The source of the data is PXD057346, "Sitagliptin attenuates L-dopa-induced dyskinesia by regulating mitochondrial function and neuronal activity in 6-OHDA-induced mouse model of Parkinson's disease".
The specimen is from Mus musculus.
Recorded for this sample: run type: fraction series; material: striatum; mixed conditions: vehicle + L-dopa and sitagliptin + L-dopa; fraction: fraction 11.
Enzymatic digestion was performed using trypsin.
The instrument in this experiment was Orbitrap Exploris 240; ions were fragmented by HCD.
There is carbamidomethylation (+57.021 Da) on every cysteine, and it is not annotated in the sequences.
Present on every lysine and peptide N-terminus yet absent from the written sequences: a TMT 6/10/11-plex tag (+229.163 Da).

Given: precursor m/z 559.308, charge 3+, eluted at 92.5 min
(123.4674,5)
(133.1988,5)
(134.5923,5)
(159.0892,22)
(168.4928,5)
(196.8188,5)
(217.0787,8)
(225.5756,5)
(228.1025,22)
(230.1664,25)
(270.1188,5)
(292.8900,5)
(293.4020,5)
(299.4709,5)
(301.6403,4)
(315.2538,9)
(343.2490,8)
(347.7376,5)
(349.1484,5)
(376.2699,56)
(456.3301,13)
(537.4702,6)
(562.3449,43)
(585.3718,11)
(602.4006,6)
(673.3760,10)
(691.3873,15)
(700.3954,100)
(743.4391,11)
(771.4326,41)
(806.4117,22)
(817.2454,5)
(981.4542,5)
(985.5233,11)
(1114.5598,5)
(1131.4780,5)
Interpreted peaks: y1 at 376.2699 | y2 at 562.3449 | y3 at 691.3873 | y4 at 806.4117 | b1 at 343.2490 | b2 at 456.3301 | b3 at 585.3718 | b4 at 700.3954 | b5 at 771.4326 | b7 at 985.5233 | b8 at 1114.5598 | y3-H2O at 673.3760 | a1 at 315.2538 | a5 at 743.4391 | imm(W) at 159.0892 | cleaved tag at 230.1664
Candidate sequences:
1) ILEDAVDEWK [99%]
Modified residues: only the fixed ones
Molecular formula: C71[13C]8H124N14[15N]2O23
Matched intensity: 77%
Cleavages seen: 9 of 9
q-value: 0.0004
Observed mass: 1674.902 Da